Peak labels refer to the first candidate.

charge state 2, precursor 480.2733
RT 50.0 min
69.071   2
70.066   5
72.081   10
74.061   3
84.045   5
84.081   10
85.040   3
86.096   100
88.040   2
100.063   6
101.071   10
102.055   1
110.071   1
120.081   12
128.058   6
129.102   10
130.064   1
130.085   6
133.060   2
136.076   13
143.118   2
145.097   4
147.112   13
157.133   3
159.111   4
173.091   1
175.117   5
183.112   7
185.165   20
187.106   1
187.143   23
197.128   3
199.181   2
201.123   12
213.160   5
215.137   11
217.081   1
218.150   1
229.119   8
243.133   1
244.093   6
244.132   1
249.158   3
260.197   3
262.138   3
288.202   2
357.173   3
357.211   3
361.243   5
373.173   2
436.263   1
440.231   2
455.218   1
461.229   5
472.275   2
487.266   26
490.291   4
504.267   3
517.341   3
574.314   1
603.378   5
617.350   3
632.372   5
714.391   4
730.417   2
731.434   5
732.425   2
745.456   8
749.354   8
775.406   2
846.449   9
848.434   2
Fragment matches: 74.061 T immonium, 84.045 E-H2O immonium, 84.081 K-NH3 immonium, 86.096 L/I immonium, 88.040 D immonium, 101.071 Q immonium, 102.055 E immonium, 129.102 y1-H2O, 130.085 y1-NH3, 147.112 y1, 201.123 a2, 229.119 b2, 260.197 y2, 357.173 b3, 357.211 y6-H2O(2+), 361.243 y3, 472.275 y4-H2O, 490.291 y4, 603.378 y5, 714.391 y6-NH3, 731.434 y6, 846.449 y7
Sequence: LDQLETLK (high)
PTMs: none; Formula: C42H74N10O15; Calculated mass: 958.5335 Da; Intensity explained: 47%; Bond coverage: 7 of 7; Source protein: Protein IVY1 (IVY1, Q04934); Location: 247-254; Protein's organism: Saccharomyces cerevisiae; Observed mass: 958.532 Da

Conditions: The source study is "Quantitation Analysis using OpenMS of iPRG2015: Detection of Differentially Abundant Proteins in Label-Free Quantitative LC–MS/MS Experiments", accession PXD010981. Material from Saccharomyces cerevisiae was analysed. Conditions of this sample: strain: S288c (ATCC 204508); material: tryptic digest of whole cells with spiked-in protein digests; spike-in mixture: sample 1. Digested with trypsin. Recorded with HCD fragmentation (instrument: Q Exactive).